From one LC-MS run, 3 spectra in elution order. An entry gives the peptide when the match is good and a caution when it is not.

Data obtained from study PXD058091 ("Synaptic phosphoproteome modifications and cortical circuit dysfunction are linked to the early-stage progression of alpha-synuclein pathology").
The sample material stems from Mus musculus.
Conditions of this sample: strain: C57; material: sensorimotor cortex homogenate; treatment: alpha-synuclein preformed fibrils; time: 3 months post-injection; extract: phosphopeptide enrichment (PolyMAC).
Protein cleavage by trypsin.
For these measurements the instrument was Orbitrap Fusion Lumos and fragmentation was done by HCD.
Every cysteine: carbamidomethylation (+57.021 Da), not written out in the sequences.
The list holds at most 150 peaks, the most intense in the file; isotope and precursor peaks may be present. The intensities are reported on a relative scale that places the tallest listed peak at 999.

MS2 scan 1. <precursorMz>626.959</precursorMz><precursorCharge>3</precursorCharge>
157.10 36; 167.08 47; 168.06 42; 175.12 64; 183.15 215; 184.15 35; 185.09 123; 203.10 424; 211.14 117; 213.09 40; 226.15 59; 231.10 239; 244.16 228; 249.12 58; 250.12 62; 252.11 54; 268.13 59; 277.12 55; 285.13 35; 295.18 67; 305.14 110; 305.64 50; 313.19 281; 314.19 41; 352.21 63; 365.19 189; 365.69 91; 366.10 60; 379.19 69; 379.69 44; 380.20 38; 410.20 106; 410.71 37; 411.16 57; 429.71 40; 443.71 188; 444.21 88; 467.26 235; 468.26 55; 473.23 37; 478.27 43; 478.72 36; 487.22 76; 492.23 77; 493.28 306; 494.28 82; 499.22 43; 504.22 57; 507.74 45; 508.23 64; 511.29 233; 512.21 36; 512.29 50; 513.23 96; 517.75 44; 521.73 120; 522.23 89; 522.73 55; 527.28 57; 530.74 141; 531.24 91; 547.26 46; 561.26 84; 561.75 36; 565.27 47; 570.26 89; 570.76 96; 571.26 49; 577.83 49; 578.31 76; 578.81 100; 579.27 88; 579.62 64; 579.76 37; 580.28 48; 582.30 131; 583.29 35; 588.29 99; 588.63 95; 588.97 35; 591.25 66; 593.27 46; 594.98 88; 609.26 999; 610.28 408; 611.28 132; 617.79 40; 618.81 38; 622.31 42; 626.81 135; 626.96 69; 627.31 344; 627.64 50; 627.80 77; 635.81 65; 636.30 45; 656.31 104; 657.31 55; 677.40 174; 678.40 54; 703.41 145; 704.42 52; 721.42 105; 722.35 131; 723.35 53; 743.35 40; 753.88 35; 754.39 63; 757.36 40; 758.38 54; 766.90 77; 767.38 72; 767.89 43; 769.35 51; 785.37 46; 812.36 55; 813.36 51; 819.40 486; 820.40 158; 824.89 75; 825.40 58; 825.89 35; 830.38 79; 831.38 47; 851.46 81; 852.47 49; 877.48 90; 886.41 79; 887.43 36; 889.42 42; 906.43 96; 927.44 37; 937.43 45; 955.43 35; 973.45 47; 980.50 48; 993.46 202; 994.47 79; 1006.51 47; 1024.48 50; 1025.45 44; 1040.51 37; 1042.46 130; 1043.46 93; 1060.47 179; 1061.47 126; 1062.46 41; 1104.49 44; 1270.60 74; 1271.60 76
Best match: TEKNHFESSPLPTS[Phospho]PK (near certain)
Matched intensity: 53% | Protein's organism: Mus musculus | Measured neutral mass: 1877.855 Da
Identified fragments: y3-H3PO4^2+ (157.10) | internal-SP-H2O (167.08) | internal-PL-CO (183.15) | internal-PL-CO isotope (184.15) | internal-SP (185.09) | a2 (203.10) | internal-PL (211.14) | b2-H2O (213.09) | y2-H2O (226.15) | b2 (231.10) | y2 (244.16) | internal-FE-CO (249.12) | internal-NH (252.11) | internal-FE (277.12) | internal-HF (285.13) | y5^2+ (305.14) | y3-H3PO4 (313.19) | y3-H3PO4 isotope (314.19) | internal-PTS[Phospho] (366.10) | b6^2+ (379.19) | b6^2+ isotope (379.69) | y7^2+ (410.20) | y7^2+ isotope (410.71) | y3 (411.16) | b7^2+ (443.71) | b7^2+ isotope (444.21) | b4 (473.23) | b8^2+ (487.22) | y5-H3PO4 (511.29) | y4 (512.21) | y5-H3PO4 isotope (512.29) | b9-H2O^2+ (521.73) | b9^2+ (530.74) | b9^2+ isotope (531.24) | b10-H2O^2+ (570.26) | b10-NH3^2+ (570.76) | b10-NH3^2+ isotope (571.26) | b10^2+ (579.27) | b10^2+ isotope (579.76) | y5-H2O (591.25) | b5-NH3 (593.27) | y5 (609.26) | prec^3+ (626.96) | b11^2+ (635.81) | y7-H3PO4 (721.42) | y6 (722.35) | y6 isotope (723.35) | b6 (757.36) | y7 (819.40) | y7 isotope (820.40) | y14^2+ (824.89) | b7 (886.41) | y15^2+ (889.42) | y8 (906.43) | b8-H2O (955.43) | b8 (973.45) | y9 (993.46) | y9 isotope (994.47) | b9-H2O (1042.46) | b9 (1060.47) | b9 isotope (1061.47) | y10-H2O (1104.49) | b11 (1270.60) | b11 isotope (1271.60)

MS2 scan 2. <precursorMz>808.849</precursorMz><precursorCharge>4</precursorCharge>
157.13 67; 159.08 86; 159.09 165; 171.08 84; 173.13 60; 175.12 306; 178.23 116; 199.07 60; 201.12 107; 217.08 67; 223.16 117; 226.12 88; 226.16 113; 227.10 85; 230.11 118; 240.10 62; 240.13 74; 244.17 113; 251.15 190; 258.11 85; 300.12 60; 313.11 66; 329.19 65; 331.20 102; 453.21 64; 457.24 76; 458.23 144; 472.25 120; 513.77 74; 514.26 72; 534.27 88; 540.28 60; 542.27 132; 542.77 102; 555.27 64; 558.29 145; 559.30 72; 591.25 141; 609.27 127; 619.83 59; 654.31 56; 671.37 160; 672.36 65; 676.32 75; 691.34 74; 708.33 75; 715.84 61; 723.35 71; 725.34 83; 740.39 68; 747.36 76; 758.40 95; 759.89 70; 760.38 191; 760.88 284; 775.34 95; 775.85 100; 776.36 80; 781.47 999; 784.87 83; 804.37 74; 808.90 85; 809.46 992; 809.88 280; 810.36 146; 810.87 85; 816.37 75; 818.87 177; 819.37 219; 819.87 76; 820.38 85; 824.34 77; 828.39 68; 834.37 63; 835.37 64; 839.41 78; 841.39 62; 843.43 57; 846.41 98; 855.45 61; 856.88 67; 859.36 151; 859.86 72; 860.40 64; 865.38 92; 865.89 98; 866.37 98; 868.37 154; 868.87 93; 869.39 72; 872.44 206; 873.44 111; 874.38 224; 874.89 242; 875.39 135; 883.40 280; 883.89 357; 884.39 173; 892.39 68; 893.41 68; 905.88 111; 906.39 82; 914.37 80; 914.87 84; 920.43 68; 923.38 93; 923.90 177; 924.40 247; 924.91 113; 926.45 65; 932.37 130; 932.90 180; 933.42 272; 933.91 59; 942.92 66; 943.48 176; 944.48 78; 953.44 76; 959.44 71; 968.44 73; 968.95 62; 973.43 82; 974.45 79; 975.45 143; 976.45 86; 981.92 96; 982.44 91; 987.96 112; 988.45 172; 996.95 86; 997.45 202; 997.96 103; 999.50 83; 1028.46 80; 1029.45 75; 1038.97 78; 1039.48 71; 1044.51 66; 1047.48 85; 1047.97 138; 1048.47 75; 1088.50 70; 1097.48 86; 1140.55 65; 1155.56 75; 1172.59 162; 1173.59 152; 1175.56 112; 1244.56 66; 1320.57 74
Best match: KAEGATLSNATGAVESTSQAGDRGS[Phospho]VSS[Phospho]YDR (long shot); KAEGATLSNATGAVESTSQAGDRGS[Phospho]VS[Phospho]SYDR (long shot); KAEGATLSNATGAVESTS[Phospho]QAGDRGSVS[Phospho]SYDR (long shot); KAEGATLSNATGAVESTS[Phospho]QAGDRGSVSS[Phospho]YDR (long shot)
The peaks do not settle the modification site.
Measured neutral mass: 3231.367 Da
Identified fragments, taking the likeliest candidate: y1 (175.12) | b3 (329.19) | y3 (453.21) | b5 (457.24) | b10^2+ (472.25) | b11-H2O^2+ (513.77) | b11-NH3^2+ (514.26) | b6-H2O (540.28) | b12-H2O^2+ (542.27) | b12-H2O^2+ isotope (542.77) | b6 (558.29) | y5-H3PO4 (609.27) | b7 (671.37) | y6-H3PO4 (708.33) | b8-H2O (740.39) | b8 (758.40) | y15-H3PO4^2+ (824.34) | b9 (872.44) | b9 isotope (873.44) | b10-NH3 (926.45) | y17-H3PO4^2+ (932.37) | b10 (943.48) | b10 isotope (944.48) | y18-H3PO4^2+ (981.92) | b11 (1044.51) | b13-NH3 (1155.56) | b13 (1172.59) | b13 isotope (1173.59)

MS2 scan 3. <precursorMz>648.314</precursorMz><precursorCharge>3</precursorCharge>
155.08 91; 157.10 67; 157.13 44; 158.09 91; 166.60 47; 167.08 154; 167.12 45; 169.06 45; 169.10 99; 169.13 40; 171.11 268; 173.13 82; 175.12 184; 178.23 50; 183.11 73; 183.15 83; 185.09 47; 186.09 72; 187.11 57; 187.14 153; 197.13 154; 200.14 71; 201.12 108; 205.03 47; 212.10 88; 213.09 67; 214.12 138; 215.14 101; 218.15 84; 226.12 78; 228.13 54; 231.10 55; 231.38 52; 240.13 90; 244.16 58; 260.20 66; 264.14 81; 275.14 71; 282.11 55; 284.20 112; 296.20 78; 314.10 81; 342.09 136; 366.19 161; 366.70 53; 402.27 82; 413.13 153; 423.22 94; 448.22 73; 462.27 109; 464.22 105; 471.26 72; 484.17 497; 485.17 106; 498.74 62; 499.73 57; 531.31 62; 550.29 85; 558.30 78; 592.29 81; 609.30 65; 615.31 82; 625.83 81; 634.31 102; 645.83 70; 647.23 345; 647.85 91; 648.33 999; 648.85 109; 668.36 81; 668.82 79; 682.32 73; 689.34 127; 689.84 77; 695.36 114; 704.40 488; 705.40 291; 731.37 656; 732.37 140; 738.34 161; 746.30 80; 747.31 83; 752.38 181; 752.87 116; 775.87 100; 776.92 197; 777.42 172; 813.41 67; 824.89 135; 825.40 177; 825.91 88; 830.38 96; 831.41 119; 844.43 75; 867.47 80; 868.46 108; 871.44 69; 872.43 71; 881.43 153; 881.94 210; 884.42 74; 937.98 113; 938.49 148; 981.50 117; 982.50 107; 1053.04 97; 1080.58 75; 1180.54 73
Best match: VALPSPPS[Phospho]PSAQPGDSSLR (likely); VALPSPPSPS[Phospho]AQPGDSSLR (long shot)
The peaks do not settle the modification site.
Protein's organism: Mus musculus | Measured neutral mass: 1941.920 Da
Identified fragments, taking the likeliest candidate: y1-NH3 (158.09) | b2 (171.11) | y1 (175.12) | b3 (284.20) | y7^2+ (366.19) | y4 (462.27) | y12-H3PO4^2+ (592.29) | y6 (634.31) | y14-H3PO4^2+ (689.34) | y14-H3PO4^2+ isotope (689.84) | y7 (731.37) | y7 isotope (732.37) | y14^2+ (738.34) | y16^2+ (830.38)